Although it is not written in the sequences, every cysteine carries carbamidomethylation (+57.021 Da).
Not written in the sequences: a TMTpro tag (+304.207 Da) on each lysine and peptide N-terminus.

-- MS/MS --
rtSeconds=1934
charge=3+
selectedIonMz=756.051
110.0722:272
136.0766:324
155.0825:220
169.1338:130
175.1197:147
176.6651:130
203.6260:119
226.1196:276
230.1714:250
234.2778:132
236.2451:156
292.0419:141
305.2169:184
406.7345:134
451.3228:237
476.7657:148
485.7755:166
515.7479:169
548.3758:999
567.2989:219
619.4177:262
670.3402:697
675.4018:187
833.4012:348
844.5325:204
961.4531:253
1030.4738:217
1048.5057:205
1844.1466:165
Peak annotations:
548.3758 → y2
670.3402 → b3
833.4012 → b4
136.0766 → imm Y
226.1196 → internal PGA
619.4177 → y3
961.4531 → b5
451.3228 → y1
155.0825 → internal PG
1030.4738 → b6-18
1048.5057 → b6
844.5325 → y6
305.2169 → whole tag
Shortlist:
1) SYDYQSVCDPGAAPK	0.99
Formula: C87[13C]14H154N20[15N]4O32S | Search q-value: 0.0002 | Taxon: Mus musculus | Neutral mass: 2265.131 Da | Order not fixed by the main ion series: S1-D3, V7-D9, P10-A12

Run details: Derived from Mus musculus. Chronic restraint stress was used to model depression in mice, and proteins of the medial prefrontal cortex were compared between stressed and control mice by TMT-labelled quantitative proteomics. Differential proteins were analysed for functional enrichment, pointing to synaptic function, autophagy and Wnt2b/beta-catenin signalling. Conditions of this sample: material: medial prefrontal cortex. The protein sample was treated with trypsin for digestion. Instrument = Orbitrap Fusion Lumos.